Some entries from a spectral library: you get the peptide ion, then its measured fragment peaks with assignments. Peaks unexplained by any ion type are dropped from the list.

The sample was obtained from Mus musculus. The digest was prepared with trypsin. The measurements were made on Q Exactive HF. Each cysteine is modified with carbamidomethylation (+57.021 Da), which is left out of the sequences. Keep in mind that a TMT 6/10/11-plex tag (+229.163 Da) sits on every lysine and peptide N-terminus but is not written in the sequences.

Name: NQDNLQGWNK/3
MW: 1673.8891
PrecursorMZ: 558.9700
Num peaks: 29
101.072 17 Q immonium
158.093 5 int(QG-28)
159.092 47 W immonium
186.087 2 int(QG)
216.114 10 int(GW-28)
230.171 100 tag ion
242.149 2 int(LQ)
244.108 5 int(GW)
316.219 6 a1
330.190 2 y3-17^2+
344.214 28 b1
376.277 50 y1
444.279 9 a2
472.273 26 b2
473.294 11 y2-17
490.320 61 y2
570.271 5 b3-17
587.300 70 b3
673.349 12 a4
676.398 11 y3
683.329 2 b4-18
684.317 11 b4-17
701.344 90 b4
733.422 33 y4
786.434 14 a5
814.429 15 b5
844.455 4 y5-17
942.485 5 b6
999.508 2 b7
Match probability: 99%